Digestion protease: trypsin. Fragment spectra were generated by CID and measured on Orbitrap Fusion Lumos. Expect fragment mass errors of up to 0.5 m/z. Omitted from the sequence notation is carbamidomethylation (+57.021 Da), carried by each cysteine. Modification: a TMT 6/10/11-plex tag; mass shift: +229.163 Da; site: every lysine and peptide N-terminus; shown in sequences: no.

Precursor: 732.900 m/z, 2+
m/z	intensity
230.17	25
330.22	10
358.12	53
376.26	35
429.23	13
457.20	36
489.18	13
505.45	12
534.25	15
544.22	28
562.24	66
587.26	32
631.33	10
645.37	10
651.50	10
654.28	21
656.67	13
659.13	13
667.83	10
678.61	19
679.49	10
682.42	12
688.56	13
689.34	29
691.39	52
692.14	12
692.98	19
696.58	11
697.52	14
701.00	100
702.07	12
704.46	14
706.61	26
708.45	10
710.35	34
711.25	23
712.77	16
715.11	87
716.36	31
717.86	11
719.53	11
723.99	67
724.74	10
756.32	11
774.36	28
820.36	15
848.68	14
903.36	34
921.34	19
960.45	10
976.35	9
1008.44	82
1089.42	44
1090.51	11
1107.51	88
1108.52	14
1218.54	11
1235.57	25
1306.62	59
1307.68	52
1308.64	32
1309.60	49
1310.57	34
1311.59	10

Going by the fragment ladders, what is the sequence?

The 2+ precursor ion, m/z 732.900, has neutral mass 1463.785 Da.

y series, C-terminal end first, starting from the mass of water plus a proton (19.018):
y1 376.26: +357.24 = K(+229.16)
y ion 562.24: +185.98 = possibly W, or A + D, or E + G, or S + V (order not shown)
y ion 691.39: +129.15 = E
y ion 820.36: +128.97 = E
y ion 921.34: +100.98 = T
y ion 1008.44: +87.10 = S
y ion 1107.51: +99.07 = V
Step from the final y ion to the whole peptide (MH+): 357.28 = Q with the terminal +229.16

We read the b series from the N-terminus, starting from a proton (1.007):
b1 358.12: +357.11 = Q with the terminal +229.16
b2 457.20: +99.08 = V
b3 544.22: +87.02 = S
b4 645.37: +101.15 = T
b5 774.36: +128.99 = E
b6 903.36: +129.00 = E
b7 960.45: +57.09 = G
b8 1089.42: +128.97 = E
End of the b ladder to MH+ - H2O: 357.36 = K(+229.16)

Sequence matched: QVSTEEGEK (theoretical mass 1463.787 Da).

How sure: 0.99
Ion assignments: [(1107.51, "y8"), (1008.44, "y7"), (723.99, "precursor-H2O^2+"), (562.24, "y3"), (358.12, "b1"), (691.39, "y4"), (1089.42, "b8"), (457.20, "b2"), (376.26, "y1"), (903.36, "b6"), (774.36, "b5"), (544.22, "b3"), (921.34, "y6"), (820.36, "y5"), (1108.52, "y8 M+1"), (429.23, "a2"), (756.32, "b5-H2O"), (960.45, "b7"), (330.22, "a1"), (645.37, "b4")]